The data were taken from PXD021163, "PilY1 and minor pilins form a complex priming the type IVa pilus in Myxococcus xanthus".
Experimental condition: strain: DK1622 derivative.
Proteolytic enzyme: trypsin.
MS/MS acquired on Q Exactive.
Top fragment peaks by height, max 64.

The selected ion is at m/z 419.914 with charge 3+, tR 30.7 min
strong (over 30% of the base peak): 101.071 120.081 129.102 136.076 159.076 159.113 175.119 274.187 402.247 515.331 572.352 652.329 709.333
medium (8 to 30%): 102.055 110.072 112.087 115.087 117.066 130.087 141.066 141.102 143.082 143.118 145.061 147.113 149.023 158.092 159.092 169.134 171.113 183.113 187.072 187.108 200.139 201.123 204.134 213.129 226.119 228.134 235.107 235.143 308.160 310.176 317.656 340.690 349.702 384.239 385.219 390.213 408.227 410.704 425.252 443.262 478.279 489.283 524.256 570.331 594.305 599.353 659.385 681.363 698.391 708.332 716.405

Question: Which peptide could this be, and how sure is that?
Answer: KNLSVGSGLQVR 0.99

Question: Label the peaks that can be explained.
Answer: 175.119 y1+, 274.187 y2+, 402.247 y3+, 515.331 y4+, 572.352 y5+, 659.385 y6+, 716.405 y7+, 443.262 b4+, 599.353 b6+, 158.092 y1-NH3+, 384.239 y3-H2O+, 385.219 y3-NH3+, 698.391 y7-H2O+, 349.702 y7-H2O++, 226.119 b2-NH3+, 425.252 b4-H2O+, 213.129 b4-H2O++, 101.071 Imm-Q, 112.087 Imm-R-NH3

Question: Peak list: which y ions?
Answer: y1, y2, y3, y4, y5, y6 and y7.

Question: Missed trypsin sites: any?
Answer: 1; cleavage was missed after K1.

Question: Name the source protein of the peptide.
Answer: Outer membrane protein beta-barrel domain-containing protein (MXAN_7407, Q1CVR0), residues 92 to 103.

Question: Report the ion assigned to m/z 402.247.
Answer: The ion y3+ gives the peak at m/z 402.247; it corresponds to the last 3 residues (QVR), charge 1+.